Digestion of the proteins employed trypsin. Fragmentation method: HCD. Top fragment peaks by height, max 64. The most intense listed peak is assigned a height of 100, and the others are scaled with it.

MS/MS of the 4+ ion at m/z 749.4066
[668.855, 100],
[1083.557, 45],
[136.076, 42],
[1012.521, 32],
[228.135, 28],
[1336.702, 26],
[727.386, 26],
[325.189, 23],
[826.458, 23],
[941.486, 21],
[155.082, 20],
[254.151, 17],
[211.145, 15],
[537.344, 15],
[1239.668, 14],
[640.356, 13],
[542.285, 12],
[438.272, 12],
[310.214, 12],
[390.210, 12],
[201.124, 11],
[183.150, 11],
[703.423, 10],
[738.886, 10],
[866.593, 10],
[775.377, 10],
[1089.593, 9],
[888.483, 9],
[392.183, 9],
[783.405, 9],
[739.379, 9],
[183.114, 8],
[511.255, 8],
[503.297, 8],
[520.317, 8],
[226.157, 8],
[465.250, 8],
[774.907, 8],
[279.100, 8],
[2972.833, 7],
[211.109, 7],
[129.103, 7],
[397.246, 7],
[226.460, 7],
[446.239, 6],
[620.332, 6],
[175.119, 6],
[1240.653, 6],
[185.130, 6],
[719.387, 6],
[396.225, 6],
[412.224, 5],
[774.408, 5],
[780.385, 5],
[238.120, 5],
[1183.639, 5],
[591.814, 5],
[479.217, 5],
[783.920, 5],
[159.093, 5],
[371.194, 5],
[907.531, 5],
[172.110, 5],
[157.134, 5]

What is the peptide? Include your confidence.
1) LNPLVSTLSLYDIAGTPGVAADVSHINTR	good

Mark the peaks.
175.119 → y(1)+ +R
390.210 → y(3)+ +NT
503.297 → y(4)+ +I
640.356 → y(5)+ +H
727.386 → y(6)+ +S
826.458 → y(7)+ +V
941.486 → y(8)+ +D
1012.521 → y(9)+ +A
1083.557 → y(10)+ +A
542.285 → y(10)++
591.814 → y(11)++ +V
620.332 → y(12)++ +G
1336.702 → y(13)+ +P
668.855 → y(13)++
446.239 → y(13)+++
719.387 → y(14)++ +T
783.405 → y(16)++ +AG
228.135 → b(2)+ +LN
325.189 → b(3)+ +P
438.272 → b(4)+ +L
537.344 → b(5)+ +V
738.886 → y(15)-H2O++
739.379 → y(15)-NH3++
774.408 → y(16)-H2O++
211.109 → b(2)-NH3+
520.317 → b(5)-NH3+
907.531 → b(9)-H2O+
155.082 → int(PG)
157.134 → int(IA-CO)
183.114 → int(LS-H2O)
183.150 → int(PL-CO)
185.130 → int(IA)
201.124 → int(LS)
211.145 → int(PL)
254.151 → int(PGV)
279.100 → int(YD)
310.214 → int(PLV)
392.183 → int(LYD)
396.225 → int(PGVAA)
397.246 → int(PLVS)
479.217 → int(SLYD)
511.255 → int(PGVAAD)
136.076 → immonium Y
774.907 → y(16)-H2O++ isotope

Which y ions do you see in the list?
y1, y3, y4, y5, y6, y7, y8, y9, y10, y11, y12, y13, y14 and y16.

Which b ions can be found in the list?
b2, b3, b4 and b5.